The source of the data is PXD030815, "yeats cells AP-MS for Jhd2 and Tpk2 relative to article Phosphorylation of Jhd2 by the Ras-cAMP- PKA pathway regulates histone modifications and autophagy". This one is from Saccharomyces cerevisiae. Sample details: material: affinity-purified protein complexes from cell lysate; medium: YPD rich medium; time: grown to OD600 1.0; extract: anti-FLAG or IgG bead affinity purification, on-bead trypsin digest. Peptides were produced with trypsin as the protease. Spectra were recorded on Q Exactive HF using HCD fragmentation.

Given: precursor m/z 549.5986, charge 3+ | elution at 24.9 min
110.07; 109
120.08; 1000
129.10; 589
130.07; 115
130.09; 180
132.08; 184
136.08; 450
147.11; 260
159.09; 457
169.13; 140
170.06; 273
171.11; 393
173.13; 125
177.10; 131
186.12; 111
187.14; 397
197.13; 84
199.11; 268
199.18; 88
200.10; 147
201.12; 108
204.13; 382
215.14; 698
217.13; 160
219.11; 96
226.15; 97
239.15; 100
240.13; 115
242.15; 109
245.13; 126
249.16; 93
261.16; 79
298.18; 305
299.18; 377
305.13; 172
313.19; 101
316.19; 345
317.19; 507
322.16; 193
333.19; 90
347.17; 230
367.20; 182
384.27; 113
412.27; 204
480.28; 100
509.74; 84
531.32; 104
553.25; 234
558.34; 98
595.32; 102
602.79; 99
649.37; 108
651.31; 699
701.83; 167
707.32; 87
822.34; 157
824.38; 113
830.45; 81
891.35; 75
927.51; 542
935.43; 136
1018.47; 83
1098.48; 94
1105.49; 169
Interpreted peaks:
110.07: imm. H
120.08: imm. F
129.10: y1-H2O
130.09: y1-NH3
136.08: imm. Y
147.11: y1
186.12: y2-H2O
204.13: y2
217.13: a2
245.13: b2
298.18: int TPV
367.20: y3
480.28: y4
509.74: y8^2
553.25: y9^2
602.79: y10^2
651.31: y11^2
701.83: y12^2
824.38: y7
1018.47: y8
1105.49: y9
Putative peptide: FPTPVSH(cam)NDDLYGK
Est. probability: 90%
Molecular formula: C74H107N19O24; Monoisotopic mass: 1645.7736 Da; Precursor error: +0.2 ppm; Intensity explained: 41%; Bond coverage: 10 of 13; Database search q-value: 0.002; Neutral mass: 1645.774 Da; Residues whose order the peaks leave open: F1-P2, N8-D10